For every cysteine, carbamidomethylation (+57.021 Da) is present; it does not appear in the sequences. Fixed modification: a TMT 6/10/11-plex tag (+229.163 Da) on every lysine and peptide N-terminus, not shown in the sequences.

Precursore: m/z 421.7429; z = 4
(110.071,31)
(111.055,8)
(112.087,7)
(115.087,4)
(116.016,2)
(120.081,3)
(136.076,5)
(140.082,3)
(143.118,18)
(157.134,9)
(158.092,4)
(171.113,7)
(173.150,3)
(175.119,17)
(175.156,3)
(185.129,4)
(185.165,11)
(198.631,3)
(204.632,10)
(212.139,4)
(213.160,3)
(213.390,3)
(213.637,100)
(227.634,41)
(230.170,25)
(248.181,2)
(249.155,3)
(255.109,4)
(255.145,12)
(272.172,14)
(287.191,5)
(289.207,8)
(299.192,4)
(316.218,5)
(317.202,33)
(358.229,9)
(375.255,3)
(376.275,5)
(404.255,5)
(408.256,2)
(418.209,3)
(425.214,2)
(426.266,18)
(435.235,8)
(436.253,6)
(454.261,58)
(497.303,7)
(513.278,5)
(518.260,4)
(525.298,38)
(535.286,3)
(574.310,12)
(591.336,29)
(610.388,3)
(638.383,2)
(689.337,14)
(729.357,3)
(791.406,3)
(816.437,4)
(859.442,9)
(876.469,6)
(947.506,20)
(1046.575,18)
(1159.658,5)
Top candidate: SHALVAGIDRYPR (prob. 0.99)
Modifications: only the fixed ones
Calculated mass: 1682.9419 Da
Explained intensity: 70%
Bond coverage: 10 of 12
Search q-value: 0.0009
Source protein: Large ribosomal subunit protein eL27 (RPL27, P61353)
Position in protein: 39-51
Taxon: Homo sapiens
Measured neutral mass: 1682.942 Da
Termini: one end was not made by the enzyme
Residues the ladder does not order: G7-D9
Assigned peaks:
- y1 +R, 175.12
- y2 +P, 272.17
- y3 +Y, 435.24
- y4 +R, 591.34
- y7 +GID, 876.47
- y8 +A, 947.51
- y9 +V, 1046.58
- y10 +L, 1159.66
- b1 +S, 317.20
- b2 +H, 454.26
- b2++, 227.63
- b3 +A, 525.30
- b4 +L, 638.38
- y1-NH3, 158.09
- y2-NH3, 255.15
- y3-NH3, 418.21
- y4-NH3, 574.31
- y5-NH3, 689.34
- y7-NH3, 859.44
- b2-H2O, 436.25
- a1, 289.21
- a2, 426.27
- a3, 497.30
- a4, 610.39
- int. VA-CO, 143.12
- int. AL-CO, 157.13
- int. VA, 171.11
- int. AL, 185.13
- int. LV-CO, 185.17
- int. LV, 213.16
- imm. H, 110.07
- imm. R-NH3, 112.09
- imm. Y, 136.08
- whole tag, 230.17

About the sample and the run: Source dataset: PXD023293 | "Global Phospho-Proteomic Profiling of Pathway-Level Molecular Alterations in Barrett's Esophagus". Species: Homo sapiens. Sample conditions: material: esophageal biopsy; multiplexed: Barrett's esophagus, paired adjacent normal and non-Barrett's control biopsies. Protease: trypsin. MS used: Q Exactive HF-X. Fragment m/z values are singly charged equivalents where a charge could be assigned, and as recorded otherwise.